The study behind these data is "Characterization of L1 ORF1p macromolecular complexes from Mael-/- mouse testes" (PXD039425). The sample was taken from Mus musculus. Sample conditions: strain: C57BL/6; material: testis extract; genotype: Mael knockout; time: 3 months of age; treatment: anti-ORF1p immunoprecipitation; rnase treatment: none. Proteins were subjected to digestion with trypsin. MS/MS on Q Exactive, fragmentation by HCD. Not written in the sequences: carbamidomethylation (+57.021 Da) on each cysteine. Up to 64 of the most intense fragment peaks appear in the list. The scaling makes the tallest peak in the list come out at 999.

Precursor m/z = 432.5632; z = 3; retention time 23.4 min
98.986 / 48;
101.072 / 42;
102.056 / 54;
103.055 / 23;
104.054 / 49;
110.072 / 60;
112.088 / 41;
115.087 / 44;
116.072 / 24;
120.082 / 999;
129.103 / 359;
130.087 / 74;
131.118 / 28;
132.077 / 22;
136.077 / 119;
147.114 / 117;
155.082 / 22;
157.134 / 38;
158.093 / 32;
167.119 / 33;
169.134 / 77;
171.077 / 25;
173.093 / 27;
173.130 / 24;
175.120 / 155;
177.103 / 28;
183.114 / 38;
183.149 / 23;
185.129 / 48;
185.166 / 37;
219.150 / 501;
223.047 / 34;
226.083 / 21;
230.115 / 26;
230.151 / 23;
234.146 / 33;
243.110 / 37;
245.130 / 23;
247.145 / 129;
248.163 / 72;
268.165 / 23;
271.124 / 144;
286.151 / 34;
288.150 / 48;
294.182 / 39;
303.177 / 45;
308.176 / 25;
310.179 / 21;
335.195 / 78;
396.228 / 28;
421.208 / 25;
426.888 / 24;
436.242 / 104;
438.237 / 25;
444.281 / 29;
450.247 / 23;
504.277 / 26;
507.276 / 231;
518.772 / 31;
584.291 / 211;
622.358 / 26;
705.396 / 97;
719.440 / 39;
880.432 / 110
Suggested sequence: KMRPFEGFQR
Certainty: high, 99%
Mods: none
Elemental formula: C58H90N18O14S
Intensity explained: 41%
Cleavages seen: 7 of 9
Organism: Mus musculus
Measured neutral mass: 1294.668 Da
Order not shown by the fragments: P4-E6
Fragment ions: {"immonium F": 120.08, "y4": 507.28, "y9²⁺": 584.29, "y1": 175.12, "y7": 880.43, "immonium E": 102.06, "immonium M": 104.05, "y2": 303.18, "immonium Q": 101.07, "immonium R-NH3": 112.09, "y2-NH3": 286.15, "y1-NH3": 158.09, "y8²⁺": 518.77, "parent-NH3³⁺": 426.89, "y3": 450.25}